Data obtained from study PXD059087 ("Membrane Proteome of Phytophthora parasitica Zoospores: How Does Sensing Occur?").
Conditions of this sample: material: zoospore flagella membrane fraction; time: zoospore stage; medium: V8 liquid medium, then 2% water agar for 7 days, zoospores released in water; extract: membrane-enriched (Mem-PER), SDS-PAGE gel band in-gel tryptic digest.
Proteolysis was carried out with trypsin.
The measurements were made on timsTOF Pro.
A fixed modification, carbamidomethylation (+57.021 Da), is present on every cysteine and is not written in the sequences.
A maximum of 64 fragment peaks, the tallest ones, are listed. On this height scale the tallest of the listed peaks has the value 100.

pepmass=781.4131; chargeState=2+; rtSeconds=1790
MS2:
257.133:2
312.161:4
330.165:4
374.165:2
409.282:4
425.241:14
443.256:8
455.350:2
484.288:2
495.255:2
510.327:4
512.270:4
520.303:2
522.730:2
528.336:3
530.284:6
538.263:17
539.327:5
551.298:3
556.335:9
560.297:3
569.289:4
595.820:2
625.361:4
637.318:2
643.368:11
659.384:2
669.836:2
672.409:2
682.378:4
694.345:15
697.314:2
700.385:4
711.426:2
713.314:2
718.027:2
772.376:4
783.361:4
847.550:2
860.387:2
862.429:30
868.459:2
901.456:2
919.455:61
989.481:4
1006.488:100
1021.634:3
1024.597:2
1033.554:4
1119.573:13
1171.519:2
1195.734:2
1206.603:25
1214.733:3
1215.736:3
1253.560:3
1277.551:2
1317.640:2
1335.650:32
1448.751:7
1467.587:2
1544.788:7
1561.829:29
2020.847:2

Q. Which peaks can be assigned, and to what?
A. 330.165 int(IES), 425.241 b(4)-H2O, 443.256 b(4), 556.335 b(5), 560.297 y(11)++, 625.361 b(6)-H2O, 637.318 y(5), 643.368 b(6), 682.378 b(7)-H2O, 694.345 y(6), 700.385 b(7), 862.429 y(8), 901.456 y(9)-H2O, 919.455 y(9), 1006.488 y(10), 1119.573 y(11), 1206.603 y(12), 1317.640 y(13)-H2O, 1335.650 y(13), 1448.751 y(14)

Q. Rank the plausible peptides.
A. LIESISGPAGVDEFK - high

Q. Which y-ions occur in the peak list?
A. y5, y6, y8, y9, y10, y11, y12, y13 and y14.